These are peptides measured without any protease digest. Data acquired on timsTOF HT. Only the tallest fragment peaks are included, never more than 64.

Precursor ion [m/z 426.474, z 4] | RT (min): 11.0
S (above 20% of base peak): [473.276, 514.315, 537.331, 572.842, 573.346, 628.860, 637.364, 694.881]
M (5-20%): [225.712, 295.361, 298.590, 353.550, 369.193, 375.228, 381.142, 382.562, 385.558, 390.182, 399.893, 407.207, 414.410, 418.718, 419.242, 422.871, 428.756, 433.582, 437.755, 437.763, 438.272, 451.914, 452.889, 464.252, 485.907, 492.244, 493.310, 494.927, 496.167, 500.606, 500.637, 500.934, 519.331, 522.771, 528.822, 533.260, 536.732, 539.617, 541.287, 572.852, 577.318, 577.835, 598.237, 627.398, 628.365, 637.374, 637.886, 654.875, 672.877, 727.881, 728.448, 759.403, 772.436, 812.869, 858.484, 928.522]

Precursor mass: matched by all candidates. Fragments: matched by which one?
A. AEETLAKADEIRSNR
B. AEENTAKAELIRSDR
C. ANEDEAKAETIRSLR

The answer is ANEDEAKAETIRSLR, option C.

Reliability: very strong
Labelled peaks: 375.228 y3, 428.756 y7-H2O++, 437.755 y7++, 473.276 y8++, 514.315 y4-NH3, 537.331 y9++, 572.842 y10++, 627.398 y5-NH3, 628.365 y11-H2O++, 628.860 y11-NH3++, 637.364 y11++, 694.881 y12++, 728.448 y6-NH3, 759.403 y13++, 928.522 y8-NH3